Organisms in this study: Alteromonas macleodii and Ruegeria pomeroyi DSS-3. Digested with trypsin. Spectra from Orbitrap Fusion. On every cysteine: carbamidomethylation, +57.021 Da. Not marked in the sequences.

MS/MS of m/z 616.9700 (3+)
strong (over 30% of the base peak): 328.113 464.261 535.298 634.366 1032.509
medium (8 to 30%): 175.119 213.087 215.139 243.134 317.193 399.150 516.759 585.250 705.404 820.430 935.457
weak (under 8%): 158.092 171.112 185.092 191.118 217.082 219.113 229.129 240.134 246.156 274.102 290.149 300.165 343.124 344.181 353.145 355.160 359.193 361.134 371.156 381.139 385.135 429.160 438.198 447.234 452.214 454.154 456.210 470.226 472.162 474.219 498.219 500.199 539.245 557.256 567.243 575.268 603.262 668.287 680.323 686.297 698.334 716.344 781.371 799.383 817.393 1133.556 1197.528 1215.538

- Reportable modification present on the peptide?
  No reportable modification.

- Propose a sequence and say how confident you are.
  IETDGSITPDDAVAFAAR
Certainty: 0.99

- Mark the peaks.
  535.298: y(5) | 1032.509: y(10) | 464.261: y(4) | 328.113: PDD internal | 634.366: y(6) | 820.430: y(8) | 935.457: y(9) | 215.139: a(2) | 399.150: PDDA internal | 705.404: y(7) | 243.134: b(2) | 213.087: PD internal | 175.119: y(1) | 317.193: y(3) | 516.759: y(10)^2+ | 585.250: b(6)-H2O | 698.334: b(7)-H2O | 185.092: PD-CO internal | 799.383: b(8)-H2O | 603.262: b(6) | 246.156: y(2) | 498.219: b(5)-H2O | 429.160: TPDD internal | 229.129: y(2)-NH3 | 219.113: AF internal | 300.165: y(3)-NH3 | 575.268: a(6) | 290.149: AFA internal | 171.112: AV internal | 1133.556: y(11) | 191.118: AF-CO internal | 817.393: b(8) | 158.092: y(1)-NH3 | 716.344: b(7) | 1215.538: b(12) | 217.082: TD internal | 274.102: TDG internal | 344.181: b(3) | 447.234: y(4)-NH3 | 1197.528: b(12)-H2O | 359.193: GSIT internal | 361.134: TDGS internal

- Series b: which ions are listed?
  b2, b3, b6, b7, b8 and b12.

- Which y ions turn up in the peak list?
  y1, y2, y3, y4, y5, y6, y7, y8, y9, y10 and y11.